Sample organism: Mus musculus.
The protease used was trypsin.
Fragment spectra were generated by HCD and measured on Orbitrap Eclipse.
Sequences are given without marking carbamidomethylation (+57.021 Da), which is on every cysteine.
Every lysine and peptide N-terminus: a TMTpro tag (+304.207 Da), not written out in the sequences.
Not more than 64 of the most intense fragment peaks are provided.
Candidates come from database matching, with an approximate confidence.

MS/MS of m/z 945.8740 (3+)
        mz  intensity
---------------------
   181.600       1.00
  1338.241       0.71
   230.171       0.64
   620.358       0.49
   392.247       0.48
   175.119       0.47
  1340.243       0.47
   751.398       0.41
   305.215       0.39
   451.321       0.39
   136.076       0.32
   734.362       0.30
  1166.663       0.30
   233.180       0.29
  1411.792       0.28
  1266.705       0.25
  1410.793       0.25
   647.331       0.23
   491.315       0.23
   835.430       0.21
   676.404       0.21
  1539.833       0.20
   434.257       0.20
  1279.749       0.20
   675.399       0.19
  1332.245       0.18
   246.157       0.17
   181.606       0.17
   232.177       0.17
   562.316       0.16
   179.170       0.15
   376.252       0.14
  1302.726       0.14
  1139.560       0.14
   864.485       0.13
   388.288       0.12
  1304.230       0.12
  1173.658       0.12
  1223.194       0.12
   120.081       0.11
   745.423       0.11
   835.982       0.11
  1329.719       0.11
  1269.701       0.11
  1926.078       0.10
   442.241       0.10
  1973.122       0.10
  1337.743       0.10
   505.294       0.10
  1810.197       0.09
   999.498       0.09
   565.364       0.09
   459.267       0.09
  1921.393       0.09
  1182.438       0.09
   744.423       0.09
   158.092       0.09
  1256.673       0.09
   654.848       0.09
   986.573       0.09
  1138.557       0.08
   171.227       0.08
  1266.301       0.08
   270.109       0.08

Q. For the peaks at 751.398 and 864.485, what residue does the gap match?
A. That is a gap of 113.087, so it matches leucine or isoleucine (L/I) (residue mass 113.084).

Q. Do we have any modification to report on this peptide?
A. None.

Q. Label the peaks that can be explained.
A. 620.358 is b3+, 392.247 is b1+, 175.119 is y1+, 751.398 is b4+, 305.215 is cleaved tag, 734.362 is y7+, 1166.663 is y8+, 1411.792 is y10+ isotope, 1410.793 is y10+, 647.331 is y6+, 491.315 is b2+, 1539.833 is y11+, 1279.749 is y9+, 246.157 is y2+, 864.485 is b5+, 442.241 is y4-NH3+, 459.267 is y4+, 158.092 is y1-NH3+, 986.573 is y12++

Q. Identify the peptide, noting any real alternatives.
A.
1) SVEMLKEMIKSGMNVAR, probability 99%

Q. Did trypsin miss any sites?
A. The peptide has 2, after K6 and K10.

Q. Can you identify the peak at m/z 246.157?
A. Peak m/z 246.157 -> y2+: the last 2 residues (AR), charge 1+.

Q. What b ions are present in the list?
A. b1, b2, b3, b4 and b5.